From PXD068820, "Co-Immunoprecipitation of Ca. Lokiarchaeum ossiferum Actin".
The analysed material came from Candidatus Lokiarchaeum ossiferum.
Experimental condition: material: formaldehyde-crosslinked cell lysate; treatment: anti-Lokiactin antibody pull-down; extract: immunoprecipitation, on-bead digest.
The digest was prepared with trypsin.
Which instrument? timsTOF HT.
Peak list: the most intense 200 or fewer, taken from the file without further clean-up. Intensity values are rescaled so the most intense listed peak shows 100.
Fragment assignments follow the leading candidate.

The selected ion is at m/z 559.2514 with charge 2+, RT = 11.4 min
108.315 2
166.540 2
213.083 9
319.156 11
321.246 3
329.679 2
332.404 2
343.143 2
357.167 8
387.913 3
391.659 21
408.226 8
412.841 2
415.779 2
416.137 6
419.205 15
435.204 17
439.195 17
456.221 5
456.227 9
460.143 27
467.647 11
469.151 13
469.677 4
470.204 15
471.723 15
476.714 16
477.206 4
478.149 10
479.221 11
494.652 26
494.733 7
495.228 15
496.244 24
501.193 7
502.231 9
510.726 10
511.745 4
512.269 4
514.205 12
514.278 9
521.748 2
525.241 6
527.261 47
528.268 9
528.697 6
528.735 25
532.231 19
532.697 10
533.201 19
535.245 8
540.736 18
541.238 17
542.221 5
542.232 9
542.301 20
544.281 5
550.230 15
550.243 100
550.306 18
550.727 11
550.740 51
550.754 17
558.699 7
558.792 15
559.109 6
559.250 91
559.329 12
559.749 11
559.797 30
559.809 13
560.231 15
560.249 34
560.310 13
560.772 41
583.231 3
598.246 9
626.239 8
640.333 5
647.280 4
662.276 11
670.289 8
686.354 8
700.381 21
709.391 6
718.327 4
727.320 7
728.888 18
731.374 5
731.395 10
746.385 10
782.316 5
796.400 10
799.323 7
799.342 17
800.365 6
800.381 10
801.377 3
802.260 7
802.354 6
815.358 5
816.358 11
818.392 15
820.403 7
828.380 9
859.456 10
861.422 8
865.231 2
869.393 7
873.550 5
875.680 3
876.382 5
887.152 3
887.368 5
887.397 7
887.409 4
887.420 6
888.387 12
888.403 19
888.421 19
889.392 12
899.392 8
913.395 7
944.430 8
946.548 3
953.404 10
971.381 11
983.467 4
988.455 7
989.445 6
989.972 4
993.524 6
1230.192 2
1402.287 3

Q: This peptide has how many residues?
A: The peptide has 10 residues.

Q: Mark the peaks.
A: 319.156 (y3) | 456.221 (y4) | 527.261 (y5) | 640.333 (y6) | 800.365 (y7) | 887.409 (y8) | 988.455 (y9) | 494.733 (y9^2+) | 662.276 (b6) | 799.342 (b7) | 971.381 (b9) | 439.195 (y4-NH3) | 869.393 (y8-H2O) | 435.204 (y8-H2O^2+) | 213.083 (b2-H2O) | 460.143 (b4-H2O) | 550.243 (precursor-H2O^2+) | 559.250 (precursor^2+) | 528.268 (y5 isotope) | 550.740 (precursor-H2O^2+ isotope) | 559.749 (precursor^2+ isotope)

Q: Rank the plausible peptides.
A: ETSC(cam)IAHGDK
P(correct): 99%

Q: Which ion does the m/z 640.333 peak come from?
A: m/z 640.333, ion y6, the last 6 residues (IAHGDK), charge 1+.